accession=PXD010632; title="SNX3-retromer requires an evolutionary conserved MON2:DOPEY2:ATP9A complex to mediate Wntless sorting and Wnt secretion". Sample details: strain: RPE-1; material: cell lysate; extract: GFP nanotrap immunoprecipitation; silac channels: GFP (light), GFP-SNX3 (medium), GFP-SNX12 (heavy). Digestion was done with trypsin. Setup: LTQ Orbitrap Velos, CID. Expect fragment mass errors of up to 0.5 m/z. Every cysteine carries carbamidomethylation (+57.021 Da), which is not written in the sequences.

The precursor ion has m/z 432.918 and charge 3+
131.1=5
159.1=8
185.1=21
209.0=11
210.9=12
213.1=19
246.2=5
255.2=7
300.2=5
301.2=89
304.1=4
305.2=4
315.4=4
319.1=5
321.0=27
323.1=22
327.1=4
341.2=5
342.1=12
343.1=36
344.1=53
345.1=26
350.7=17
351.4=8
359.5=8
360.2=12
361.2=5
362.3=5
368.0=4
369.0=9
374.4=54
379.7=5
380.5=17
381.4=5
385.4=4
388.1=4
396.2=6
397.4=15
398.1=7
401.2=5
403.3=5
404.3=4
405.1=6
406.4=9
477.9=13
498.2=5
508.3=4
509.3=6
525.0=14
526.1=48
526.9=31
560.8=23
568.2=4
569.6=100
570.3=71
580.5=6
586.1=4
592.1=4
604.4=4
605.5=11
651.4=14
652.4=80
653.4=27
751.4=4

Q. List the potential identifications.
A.
1. SASPFNLAEK(+4)PK(+4) (confidence 0.99)

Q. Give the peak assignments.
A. a2 131.1 | b2 159.1 | b3 246.2 | b4 343.1 | b7++ 359.5 | y3-H2O 362.3 | y3 or y10+++ 380.5 | y8++ 477.9 | y4 509.3 | y10-H2O++ 560.8 | y10++ 569.6 | y5 580.5 | b6 604.4 | y11++ 605.5

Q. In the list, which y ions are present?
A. y4, y5, y8, y10 and y11.

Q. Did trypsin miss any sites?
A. None.